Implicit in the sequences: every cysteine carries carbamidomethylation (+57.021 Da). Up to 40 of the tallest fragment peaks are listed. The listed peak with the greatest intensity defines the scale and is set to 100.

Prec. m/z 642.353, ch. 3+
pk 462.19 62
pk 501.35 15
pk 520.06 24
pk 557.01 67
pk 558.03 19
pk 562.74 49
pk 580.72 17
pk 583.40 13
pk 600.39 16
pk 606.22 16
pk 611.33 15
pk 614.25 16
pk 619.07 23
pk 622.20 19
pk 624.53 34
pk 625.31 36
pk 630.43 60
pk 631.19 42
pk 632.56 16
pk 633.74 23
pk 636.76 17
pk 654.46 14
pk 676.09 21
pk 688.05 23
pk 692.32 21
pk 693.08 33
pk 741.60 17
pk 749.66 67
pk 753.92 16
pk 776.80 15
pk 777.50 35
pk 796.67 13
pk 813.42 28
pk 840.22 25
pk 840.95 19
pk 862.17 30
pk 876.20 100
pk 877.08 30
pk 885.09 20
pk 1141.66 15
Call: ANGLADRDWAALAVAVRR [0.90]
Calculated mass: 1924.0391 Da | Share of listed intensity explained: 42% | Cleavages seen: 9 of 17 | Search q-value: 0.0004 | Source protein: 6-phosphogluconate dehydrogenase (CHLRE_09g401997v5, A0A2K3DF25) | Position in protein: 239-256 | Order not shown by the fragments: A1-N2, G3-A5, W9-A11, L12-A13, A15-R17
Peak assignments: {"501.35": "y4", "600.39": "y5", "557.01": "y10++", "614.25": "y11++", "692.32": "y12++", "462.19": "y12+++", "749.66": "y13++", "580.72": "y16+++", "813.42": "b8", "1141.66": "b11", "876.20": "b17++", "583.40": "y5-NH3", "619.07": "b12-H2O++ or y17+++", "654.46": "b13-H2O++ or y6-NH3"}

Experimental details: organism=Chlamydomonas reinhardtii. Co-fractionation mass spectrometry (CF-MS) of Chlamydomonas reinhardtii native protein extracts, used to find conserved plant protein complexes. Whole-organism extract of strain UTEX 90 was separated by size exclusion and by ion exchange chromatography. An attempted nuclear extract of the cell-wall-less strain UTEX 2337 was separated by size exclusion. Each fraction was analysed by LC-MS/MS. Experimental condition: run type: fraction series; strain: UTEX 2337 (cell wall-less); material: whole cells; extract: nuclear extract (CelLytic PN kit); method: size exclusion fractionation (BioSep-SEC-s4000), Orbitrap Fusion; fraction: 27. The sample was digested using trypsin. Fragments were measured at unit resolution, so match them within 0.5 m/z.